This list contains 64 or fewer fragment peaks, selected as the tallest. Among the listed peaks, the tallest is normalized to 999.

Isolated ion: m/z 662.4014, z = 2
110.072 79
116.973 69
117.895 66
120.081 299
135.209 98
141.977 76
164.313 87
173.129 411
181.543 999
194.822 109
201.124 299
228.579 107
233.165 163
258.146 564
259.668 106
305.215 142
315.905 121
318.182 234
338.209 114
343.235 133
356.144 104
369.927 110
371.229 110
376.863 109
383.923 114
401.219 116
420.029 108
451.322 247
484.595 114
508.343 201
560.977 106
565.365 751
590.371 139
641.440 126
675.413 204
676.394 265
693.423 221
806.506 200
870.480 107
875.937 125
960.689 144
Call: TVGLFLQGGK[TMTpro] [near certain]
Modified residues: a TMTpro tag on K10
Theoretical neutral mass: 1322.7883 Da
Error: -0.0 ppm
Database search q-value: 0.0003
From protein: Glycerol-3-phosphate dehydrogenase, mitochondrial (Gpd2, Q64521)
Species: Mus musculus
Precursor neutral mass: 1322.788 Da
Identified fragments:
| m/z | ion |
|---|---|
| 451.322 | y1 |
| 508.343 | y2 |
| 565.365 | y3 |
| 693.423 | y4 |
| 806.506 | y5 |
| 201.124 | b2 |
| 258.146 | b3 |
| 371.229 | b4 |
| 675.413 | y4-H2O |
| 676.394 | y4-NH3 |
| 173.129 | a2 |
| 343.235 | a4 |
| 318.182 | internal GLF |
| 120.081 | immonium F |
| 305.215 | whole tag |

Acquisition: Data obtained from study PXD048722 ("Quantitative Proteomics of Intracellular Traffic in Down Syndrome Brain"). The biological source of the sample is Mus musculus. Enzyme used for proteolysis: trypsin. The data come from Orbitrap Fusion.